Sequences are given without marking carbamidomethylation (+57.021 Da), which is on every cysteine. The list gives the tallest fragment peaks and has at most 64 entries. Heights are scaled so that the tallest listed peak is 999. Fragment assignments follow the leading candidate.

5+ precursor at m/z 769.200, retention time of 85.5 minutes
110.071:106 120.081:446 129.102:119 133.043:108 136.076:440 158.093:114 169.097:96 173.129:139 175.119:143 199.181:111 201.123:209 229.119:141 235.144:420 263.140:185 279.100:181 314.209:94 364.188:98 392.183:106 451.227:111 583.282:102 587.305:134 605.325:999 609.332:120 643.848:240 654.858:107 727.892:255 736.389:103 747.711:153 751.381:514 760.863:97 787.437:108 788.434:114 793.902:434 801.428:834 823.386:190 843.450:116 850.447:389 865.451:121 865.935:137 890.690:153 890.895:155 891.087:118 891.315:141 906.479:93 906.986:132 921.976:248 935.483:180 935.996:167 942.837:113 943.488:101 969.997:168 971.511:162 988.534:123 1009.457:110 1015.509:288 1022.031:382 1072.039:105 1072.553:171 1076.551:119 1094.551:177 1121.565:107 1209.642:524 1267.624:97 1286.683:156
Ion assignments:
110.07  immonium H
120.08  immonium F
129.10  y1-H2O
133.04  immonium C(cam)
136.08  immonium Y
169.10  internal-PA
201.12  internal-ID-CO
229.12  internal-ID
235.14  internal-YV-CO
263.14  internal-YV
279.10  internal-DY
392.18  internal-IDY
451.23  b4
587.31  b12(2+)
605.33  y10(2+)
643.85  b13(2+)
654.86  y11(2+)
727.89  b15(2+)
736.39  y12(2+)
747.71  y20(3+)
793.90  y13(2+)
801.43  b16(2+)
850.45  y14(2+)
906.99  b19(2+)
935.48  b20(2+)
1015.51  b21(2+)
1072.04  b22(2+)
1209.64  y10
1267.62  b25(2+)
1286.68  b13
Possible peptides:
- IEHALGGSSALHIPAFPGGGCLIDYVPQVCHLLTNK: 90%
Chemical formula: C172H269N47O49S2 | From protein: BRISC and BRCA1-A complex member 2 (Babam2, Q8K3W0) | Position in protein: 225-260 | Protein's organism: Mus musculus | Precursor neutral mass: 3840.964 Da | Order not fixed by the main ion series: I1-A4, L5-H12, P14-A15, P17-G19, P27-K36

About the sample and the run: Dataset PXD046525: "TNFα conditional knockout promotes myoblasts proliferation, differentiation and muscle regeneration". Biological source: Mus musculus. Experimental condition: material: primary myoblasts; genotype: floxed control (Tnf flox); time: 2 days differentiation; extract: nuclear protein fraction. Enzymatic digestion was performed using trypsin. MS/MS on Orbitrap Exploris 480, fragmentation by HCD.